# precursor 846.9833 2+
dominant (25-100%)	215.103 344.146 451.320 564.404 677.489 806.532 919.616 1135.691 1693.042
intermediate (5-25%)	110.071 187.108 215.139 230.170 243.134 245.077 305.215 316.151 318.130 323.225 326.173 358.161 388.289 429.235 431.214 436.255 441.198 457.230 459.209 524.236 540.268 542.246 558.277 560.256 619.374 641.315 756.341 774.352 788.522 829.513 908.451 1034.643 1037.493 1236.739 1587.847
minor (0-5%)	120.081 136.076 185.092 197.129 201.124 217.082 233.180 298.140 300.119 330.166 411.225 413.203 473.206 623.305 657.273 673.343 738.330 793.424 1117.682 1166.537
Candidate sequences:
  VDELTTDLEILK[TMTpro] [0.99]
Modified residues: a TMTpro tag on K12
Error: +0.2 ppm
Share of listed intensity explained: 74%
Neutral mass: 1691.952 Da
Peak assignments:
| m/z | ion |
|---|---|
| 187.108 | a2 |
| 197.129 | internal-LT-H2O |
| 215.103 | b2 |
| 215.139 | internal-LT |
| 217.082 | internal-TD |
| 243.134 | internal-EL |
| 245.077 | internal-DE |
| 300.119 | internal-TTD-H2O |
| 305.215 | tag ion |
| 316.151 | a3 |
| 318.130 | internal-TTD |
| 330.166 | internal-TDL |
| 344.146 | b3 |
| 358.161 | internal-DEL |
| 429.235 | a4 |
| 431.214 | internal-LTTD |
| 451.320 | y1 |
| 457.230 | b4 |
| 459.209 | internal-DELT |
| 540.268 | b5-H2O |
| 558.277 | b5 |
| 564.404 | y2 |
| 641.315 | b6-H2O |
| 677.489 | y3 |
| 756.341 | b7-H2O |
| 774.352 | b7 |
| 788.522 | y4-H2O |
| 806.532 | y4 |
| 919.616 | y5 |
| 1034.643 | y6 |
| 1117.682 | y7-H2O |
| 1135.691 | y7 |
| 1236.739 | y8 |

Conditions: In terms of species, the sample is from Rattus norvegicus. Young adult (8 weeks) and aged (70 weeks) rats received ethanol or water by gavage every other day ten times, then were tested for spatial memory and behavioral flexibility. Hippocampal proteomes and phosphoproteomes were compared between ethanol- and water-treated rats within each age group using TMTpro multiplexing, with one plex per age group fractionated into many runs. Sample details: material: hippocampus; time: young adult (8 weeks old at start); tmt mix: ethanol gavage and water gavage rats; fraction: 12. Digestion enzyme: trypsin. The mass spectrometer used for acquisition was Q Exactive HF.